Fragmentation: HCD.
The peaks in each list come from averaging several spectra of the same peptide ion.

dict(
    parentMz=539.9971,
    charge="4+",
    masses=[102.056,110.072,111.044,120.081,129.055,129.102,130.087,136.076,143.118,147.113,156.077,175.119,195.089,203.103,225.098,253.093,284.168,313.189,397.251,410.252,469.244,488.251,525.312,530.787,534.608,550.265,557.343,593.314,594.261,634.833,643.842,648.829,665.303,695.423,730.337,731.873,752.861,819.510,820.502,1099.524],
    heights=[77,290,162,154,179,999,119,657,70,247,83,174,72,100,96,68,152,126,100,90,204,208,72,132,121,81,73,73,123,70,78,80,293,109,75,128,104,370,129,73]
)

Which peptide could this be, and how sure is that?
N[+0.9840]HIGGNAYTEDC[+57.0215]EGIQIHK (95%)

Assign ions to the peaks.
129.10 is y1-18, 136.08 is Y immonium, 665.30 is b7, 110.07 is H immonium, 147.11 is y1, 284.17 is y2, 594.26 is b6, 130.09 is y1-17, 695.42 is y6, 397.25 is y3, 203.10 is b4-18^2+, 225.10 is a2, 550.27 is y9^2+, 102.06 is E immonium, 1099.52 is y9, 525.31 is y4, 253.09 is b2

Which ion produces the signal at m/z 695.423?
m/z 695.423 is y6: the last 6 residues (GIQIHK), charge 1+.

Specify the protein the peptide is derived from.
UDP-galactopyranose mutase (glf, P37747), residues 34 to 52.